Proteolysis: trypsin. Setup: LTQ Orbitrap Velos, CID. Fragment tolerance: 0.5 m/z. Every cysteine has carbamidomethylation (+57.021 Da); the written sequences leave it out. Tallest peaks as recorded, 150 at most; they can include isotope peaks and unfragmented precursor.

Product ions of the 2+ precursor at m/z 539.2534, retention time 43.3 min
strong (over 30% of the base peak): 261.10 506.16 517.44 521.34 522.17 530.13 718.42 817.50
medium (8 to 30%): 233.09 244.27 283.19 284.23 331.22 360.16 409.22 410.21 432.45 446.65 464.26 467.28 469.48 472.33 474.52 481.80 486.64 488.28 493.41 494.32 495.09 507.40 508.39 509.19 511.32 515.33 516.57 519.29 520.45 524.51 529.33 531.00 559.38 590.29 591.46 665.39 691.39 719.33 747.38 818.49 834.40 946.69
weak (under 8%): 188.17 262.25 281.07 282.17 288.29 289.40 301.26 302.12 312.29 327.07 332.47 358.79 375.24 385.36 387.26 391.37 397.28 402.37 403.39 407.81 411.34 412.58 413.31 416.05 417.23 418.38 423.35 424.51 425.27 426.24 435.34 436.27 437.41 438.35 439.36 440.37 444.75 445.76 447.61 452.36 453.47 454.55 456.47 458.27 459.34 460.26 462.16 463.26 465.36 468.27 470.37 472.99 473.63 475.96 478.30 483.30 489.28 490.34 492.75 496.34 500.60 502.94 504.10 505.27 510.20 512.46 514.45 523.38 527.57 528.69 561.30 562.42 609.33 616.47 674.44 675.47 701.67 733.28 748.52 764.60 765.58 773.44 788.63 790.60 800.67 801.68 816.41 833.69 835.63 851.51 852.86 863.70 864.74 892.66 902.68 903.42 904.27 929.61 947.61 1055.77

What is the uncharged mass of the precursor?
Evaluating 2 × (m/z − 1.00728) gives 1076.492 Da.

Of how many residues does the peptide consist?
10 residues.

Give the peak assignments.
| m/z | ion |
|---|---|
| 233.09 | a2 |
| 244.27 | y2 |
| 261.10 | b2 |
| 331.22 | y3 |
| 360.16 | b3 |
| 409.22 | y8^2 |
| 460.26 | a4 |
| 488.28 | b4 |
| 489.28 | b4 M+1 |
| 519.29 | y5 |
| 530.13 | precursor-18^2 |
| 559.38 | b5 |
| 590.29 | y6 |
| 591.46 | y6 M+1 |
| 718.42 | y7 |
| 719.33 | y7 M+1 |
| 747.38 | b7 |
| 748.52 | b7 M+1 |
| 817.50 | y8 |
| 818.49 | y8 M+1 |
| 834.40 | b8 |

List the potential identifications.
MEVQAGMSPK (0.99)

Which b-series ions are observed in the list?
b2, b3, b4, b5, b7 and b8.

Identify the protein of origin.
Polyphosphate kinase (ppk, Q1DG84), residues 282 to 291.

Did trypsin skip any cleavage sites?
No missed sites.